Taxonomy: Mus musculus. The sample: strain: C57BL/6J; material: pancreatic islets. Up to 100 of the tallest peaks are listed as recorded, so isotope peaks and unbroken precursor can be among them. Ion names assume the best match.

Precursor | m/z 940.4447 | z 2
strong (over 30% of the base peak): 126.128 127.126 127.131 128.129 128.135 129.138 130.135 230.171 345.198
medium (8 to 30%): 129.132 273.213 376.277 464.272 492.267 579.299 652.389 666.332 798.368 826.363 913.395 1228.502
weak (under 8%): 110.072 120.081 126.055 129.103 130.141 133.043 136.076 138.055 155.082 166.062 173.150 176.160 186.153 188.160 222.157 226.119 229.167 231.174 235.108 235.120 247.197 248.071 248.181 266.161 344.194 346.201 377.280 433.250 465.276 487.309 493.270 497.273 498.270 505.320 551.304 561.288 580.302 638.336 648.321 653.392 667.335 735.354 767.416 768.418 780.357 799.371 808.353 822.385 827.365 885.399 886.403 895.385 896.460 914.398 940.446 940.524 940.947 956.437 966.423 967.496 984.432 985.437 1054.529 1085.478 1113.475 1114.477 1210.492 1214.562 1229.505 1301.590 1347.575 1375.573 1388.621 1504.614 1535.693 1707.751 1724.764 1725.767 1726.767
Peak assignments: y1 = 376.277 | y2 = 505.320 | y3 = 652.389 | y4 = 767.416 | y5 = 896.460 | y6 = 967.496 | y7 = 1054.529 | y8 = 1214.562 | y9 = 1301.590 | y10 = 1388.621 | y11 = 1535.693 | b1 = 345.198 | b2 = 492.267 | b3 = 579.299 | b4 = 666.332 | b5 = 826.363 | b6 = 913.395 | b7 = 984.432 | b8 = 1113.475 | b9 = 1228.502 | b10 = 1375.573 | b11 = 1504.614 | y2-H2O = 487.309 | b3-H2O = 561.288 | b4-H2O = 648.321 | b5-H2O = 808.353 | b6-H2O = 895.385 | b7-H2O = 966.423 | b9-H2O = 1210.492 | a2 = 464.272 | a3 = 551.304 | a4 = 638.336 | a5 = 798.368 | a6 = 885.399 | a7 = 956.437 | a8 = 1085.478 | a10 = 1347.575 | prec 2+ = 940.446 | int FS = 235.108 | int SC[Carbamidomethyl] = 248.071 | F immonium = 120.081 | C(cam) immonium = 133.043 | intact tag = 230.171 | reporter ion = 126.128 | reporter ion = 127.126 | reporter ion = 127.131 | reporter ion = 128.129 | reporter ion = 128.135 | reporter ion = 129.132 | reporter ion = 129.138 | reporter ion = 130.135 | reporter ion = 130.141 | intact tag isotope = 231.174 | b1 isotope = 346.201 | y1 isotope = 377.280 | a2 isotope = 465.276 | b2 isotope = 493.270 | b3 isotope = 580.302 | y3 isotope = 653.392 | b4 isotope = 667.335 | y4 isotope = 768.418 | a5 isotope = 799.371 | b5 isotope = 827.365 | a6 isotope = 886.403 | b6 isotope = 914.398 | prec 2+ isotope = 940.947 | b7 isotope = 985.437 | b8 isotope = 1114.477 | b9 isotope = 1229.505
Peptide matches:
1. [TMT6plex]-N[Deamidated]FSSC[Carbamidomethyl]SAEDFEK[TMT6plex], confident, 99%
Monoisotopic mass: 1878.8711 Da
Precursor error: +2.0 ppm
Organism: Mus musculus
Measured neutral mass: 1878.875 Da